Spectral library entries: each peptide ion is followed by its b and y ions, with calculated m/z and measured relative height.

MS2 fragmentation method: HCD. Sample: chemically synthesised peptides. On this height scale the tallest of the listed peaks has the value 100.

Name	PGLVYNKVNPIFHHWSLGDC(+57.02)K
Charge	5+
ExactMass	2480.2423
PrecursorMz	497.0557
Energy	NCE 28
147.1128 : 15% y1,
155.0815 : 17% b2,
240.0996 : 4% y4^2+,
268.1656 : 28% b3,
307.1435 : 59% y2,
367.2340 : 37% b4,
436.2554 : 11% b8^2+,
479.1919 : 59% y4,
493.2769 : 100% b9^2+,
499.5750 : 11% y12^3+,
501.7267 : 16% y8^2+,
530.2973 : 15% b5,
539.6281 : 8% b14^3+,
541.8033 : 24% b10^2+,
570.2562 : 24% y9^2+,
592.2759 : 20% y5,
598.3453 : 5% b11^2+,
601.6545 : 3% b15^3+,
613.3104 : 8% y15^3+,
630.6652 : 14% b16^3+,
643.7904 : 100% y10^2+,
651.3247 : 6% y16^3+,
668.3599 : 3% b17^3+,
679.3079 : 19% y6,
687.3670 : 4% b18^3+,
700.3324 : 10% y11^2+,
705.6791 : 6% y17^3+,
738.7020 : 3% y18^3+,
740.4090 : 8% b13^2+,
748.8588 : 12% y12^2+,
772.4352 : 6% b7,
808.9384 : 4% b14^2+,
855.4145 : 4% y14^2+,
865.3873 : 18% y7,
871.5036 : 3% b8,
985.5466 : 5% b9,
1002.4462 : 37% y8

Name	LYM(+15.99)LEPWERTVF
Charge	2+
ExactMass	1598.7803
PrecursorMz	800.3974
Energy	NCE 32
166.0863 : 2% y1,
265.1547 : 1% y2,
277.1547 : 9% b2,
424.1901 : 29% b3,
467.7427 : 1% y7^2+,
522.3035 : 6% y4,
537.2741 : 3% b4,
617.7999 : 1% b9^2+,
651.3461 : 3% y5,
666.3167 : 3% b5,
668.3237 : 1% b10^2+,
837.4254 : 4% y6,
934.4781 : 100% y7,
1063.5208 : 20% y8,
1176.6047 : 20% y9,
1234.5925 : 1% b9,
1323.6401 : 5% y10,
1335.6401 : 1% b10

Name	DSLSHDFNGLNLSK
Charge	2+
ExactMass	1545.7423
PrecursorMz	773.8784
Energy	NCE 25
147.1128 : 26% y1,
203.0663 : 6% b2,
234.1448 : 54% y2,
316.1503 : 11% b3,
347.2289 : 24% y3,
403.1823 : 15% b4,
461.2718 : 32% y4,
540.2413 : 33% b5,
572.7909 : 93% y10^2+,
574.3559 : 6% y5,
600.7676 : 21% b11^2+,
616.3069 : 100% y11^2+,
631.3774 : 15% y6,
655.2682 : 36% b6,
657.3097 : 16% b12^2+,
672.8489 : 44% y12^2+,
700.8257 : 5% b13^2+,
716.3650 : 82% y13^2+,
745.4203 : 25% y7,
802.3366 : 16% b7,
892.4887 : 42% y8,
916.3795 : 16% b8,
973.4010 : 13% b9,
1007.5156 : 64% y9,
1086.4851 : 37% b10,
1144.5746 : 29% y10,
1200.5280 : 32% b11,
1231.6066 : 36% y11,
1313.6121 : 31% b12,
1400.6440 : 14% b13

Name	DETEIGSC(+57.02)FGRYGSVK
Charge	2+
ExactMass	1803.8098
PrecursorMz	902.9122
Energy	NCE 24
147.1128 : 21% y1,
245.0768 : 13% b2,
246.1812 : 14% y2,
333.2133 : 7% y3,
346.1245 : 15% b3,
390.2347 : 9% y4,
475.1671 : 43% b4,
553.2980 : 11% y5,
588.2512 : 22% b5,
609.2902 : 22% y11^2+,
645.2726 : 4% b6,
665.8323 : 39% y12^2+,
730.3536 : 19% y13^2+,
732.3046 : 5% b7,
766.4206 : 16% y7,
780.8774 : 62% y14^2+,
829.8594 : 6% b15^2+,
845.3987 : 71% y15^2+,
913.4890 : 18% y8,
1073.5197 : 20% y9,
1160.5518 : 19% y10,
1217.5731 : 100% y11,
1252.5262 : 11% b11,
1330.6572 : 21% y12,
1415.5896 : 8% b12,
1459.6998 : 6% y13,
1559.6431 : 8% b14

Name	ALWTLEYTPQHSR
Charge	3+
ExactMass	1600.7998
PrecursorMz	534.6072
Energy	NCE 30
175.1190 : 4% y1,
185.1284 : 26% b2,
262.1510 : 9% y2,
312.6642 : 27% y5^2+,
363.1881 : 9% y6^2+,
371.2078 : 5% b3,
399.2099 : 14% y3,
444.7198 : 13% y7^2+,
472.2554 : 4% b4,
509.2411 : 22% y8^2+,
527.2685 : 5% y4,
565.7831 : 36% y9^2+,
616.3069 : 34% y10^2+,
624.3212 : 100% y5,
709.3466 : 27% y11^2+,
725.3689 : 40% y6,
888.4323 : 50% y7,
1017.4749 : 37% y8,
1130.5588 : 18% y9,
1231.6066 : 6% y10

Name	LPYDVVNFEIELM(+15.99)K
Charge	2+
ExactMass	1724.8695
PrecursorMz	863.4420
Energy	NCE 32
147.1128 : 23% y1,
211.1441 : 96% b2,
294.1482 : 62% y2,
374.2074 : 12% b3,
407.2323 : 52% y3,
489.2344 : 90% b4,
536.2748 : 56% y4,
588.3028 : 53% b5,
649.3589 : 43% y5,
687.3712 : 25% b6,
778.4015 : 35% y6,
801.4141 : 23% b7,
806.9000 : 77% y13^2+,
925.4699 : 51% y7,
1039.5128 : 100% y8,
1077.5251 : 44% b9,
1138.5813 : 100% y9,
1190.6093 : 21% b10,
1237.6497 : 31% y10,
1319.6519 : 9% b11,
1352.6766 : 43% y11,
1515.7400 : 35% y12

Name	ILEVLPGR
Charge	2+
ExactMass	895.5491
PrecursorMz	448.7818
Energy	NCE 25
175.1190 : 1% y1,
221.6423 : 1% y4^2+,
227.1754 : 50% b2,
232.1404 : 1% y2,
271.1765 : 1% y5^2+,
329.1932 : 30% y3,
335.6978 : 1% y6^2+,
356.2180 : 16% b3,
392.2398 : 7% y7^2+,
442.2773 : 26% y4,
455.2864 : 7% b4,
541.3456 : 37% y5,
568.3705 : 1% b5,
670.3882 : 100% y6,
722.4447 : 1% b7,
783.4723 : 14% y7